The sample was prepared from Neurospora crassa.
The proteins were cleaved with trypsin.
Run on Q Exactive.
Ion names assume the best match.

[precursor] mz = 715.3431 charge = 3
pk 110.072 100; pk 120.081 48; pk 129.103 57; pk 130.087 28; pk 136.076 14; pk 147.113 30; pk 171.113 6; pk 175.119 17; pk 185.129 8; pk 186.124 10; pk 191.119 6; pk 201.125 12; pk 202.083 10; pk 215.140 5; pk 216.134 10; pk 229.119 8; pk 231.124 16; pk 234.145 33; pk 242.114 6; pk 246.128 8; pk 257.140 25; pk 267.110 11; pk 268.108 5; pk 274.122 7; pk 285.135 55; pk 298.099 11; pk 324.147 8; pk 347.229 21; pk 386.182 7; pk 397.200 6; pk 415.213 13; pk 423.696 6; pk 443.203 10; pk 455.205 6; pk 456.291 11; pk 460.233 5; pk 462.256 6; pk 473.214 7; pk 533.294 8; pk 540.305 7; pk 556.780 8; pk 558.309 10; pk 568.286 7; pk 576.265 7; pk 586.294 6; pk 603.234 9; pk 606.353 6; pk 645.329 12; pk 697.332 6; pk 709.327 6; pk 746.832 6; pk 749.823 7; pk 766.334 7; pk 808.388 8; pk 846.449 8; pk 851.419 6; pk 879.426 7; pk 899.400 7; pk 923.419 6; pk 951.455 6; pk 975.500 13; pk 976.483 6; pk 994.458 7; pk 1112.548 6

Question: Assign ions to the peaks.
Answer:
- y1 +K, 147.113
- y2 +S, 234.145
- y3 +L, 347.229
- y4 +D, 462.256
- y5 +A, 533.294
- y8 +EAL, 846.449
- y9 +E, 975.500
- y10 +H, 1112.548
- y10^2, 556.780
- y15^2, 851.419
- b4, 443.203
- b5 +C(+57.02), 603.234
- b16^2, 899.400
- y1-H2O, 129.103
- y1-NH3, 130.087
- y2-H2O, 216.134
- b10-H2O^2, 576.265
- int AL, 185.129
- int GK, 186.124
- int LS, 201.125
- int DL, 229.119
- int C(+57.02)L-CO, 246.128
- int FH-CO, 257.140
- int HE, 267.110
- int C(+57.02)L, 274.122
- int FH, 285.135
- int HC(+57.02), 298.099
- int TFH, 386.182
- imm H, 110.072
- imm F, 120.081

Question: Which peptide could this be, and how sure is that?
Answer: GTFHC(+57.02)LMGKHEEALADLSK
Confidence: high

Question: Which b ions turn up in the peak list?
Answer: b4, b5 and b16.

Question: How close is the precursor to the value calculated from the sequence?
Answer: We calculate m/z 715.3470, so the error is -5.4 ppm.

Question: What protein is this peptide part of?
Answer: Mitochondrial import receptor subunit tom70 (tom70, P23231), residues 347 to 365.

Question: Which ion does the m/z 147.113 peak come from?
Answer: At m/z 147.113 the ion is y1, which denotes the last residue (K), charge 1+.